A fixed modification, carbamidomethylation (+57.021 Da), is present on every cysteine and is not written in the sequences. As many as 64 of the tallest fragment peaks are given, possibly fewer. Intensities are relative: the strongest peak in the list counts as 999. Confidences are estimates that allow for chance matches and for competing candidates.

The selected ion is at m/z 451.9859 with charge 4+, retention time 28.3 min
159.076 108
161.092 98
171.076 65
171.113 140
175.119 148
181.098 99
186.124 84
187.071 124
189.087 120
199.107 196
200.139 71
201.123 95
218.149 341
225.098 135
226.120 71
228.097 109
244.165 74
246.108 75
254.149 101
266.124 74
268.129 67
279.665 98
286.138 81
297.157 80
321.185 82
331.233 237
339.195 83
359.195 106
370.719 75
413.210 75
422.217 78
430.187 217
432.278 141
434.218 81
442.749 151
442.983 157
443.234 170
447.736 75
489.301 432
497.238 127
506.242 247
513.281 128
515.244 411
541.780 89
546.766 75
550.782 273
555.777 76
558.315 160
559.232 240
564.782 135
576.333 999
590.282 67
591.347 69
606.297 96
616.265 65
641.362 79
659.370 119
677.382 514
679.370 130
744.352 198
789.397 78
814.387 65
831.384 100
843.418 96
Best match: ADKDEGKPTSVTSGTLAK 99%
Mods: none
Theoretical neutral mass: 1803.9214 Da
Error: -3.8 ppm
Cleavages seen: 11 of 17
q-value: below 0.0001
Labelled peaks: 576.333 y6; 677.382 y7; 489.301 y5; 515.244 b10 2+; 218.149 y2; 506.242 b10-H2O 2+; 559.232 b5; 331.233 y3; 430.187 b4; 744.352 b7; 199.107 PT internal; 558.315 y6-H2O; 432.278 y4; 171.113 PT-CO internal; 564.782 b11 2+; 679.370 y14-H2O 2+; 187.071 b2; 189.087 TS internal; 659.370 y7-H2O; 228.097 TSG-H2O internal; 159.076 a2; 181.098 PT-H2O internal; 279.665 y6-H2O 2+; 161.092 TS-CO internal; 606.297 b12-H2O 2+; 201.123 y2-NH3; 186.124 GK internal; 339.195 y7 2+; 286.138 PTS internal; 297.157 b3-H2O; 555.777 b11-H2O 2+; 246.108 TSG internal; 447.736 p-NH3 4+; 200.139 y2-H2O; 268.129 PTS-H2O internal; 171.076 TS-H2O internal

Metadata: The sample originates from Cricetulus griseus. Sample details: strain: CHO-K1 (monoclonal antibody producing); material: cells; medium: SFM-II; treatment: temperature shift to 31 °C. enzyme=trypsin. Which instrument and fragmentation? Orbitrap Eclipse and HCD.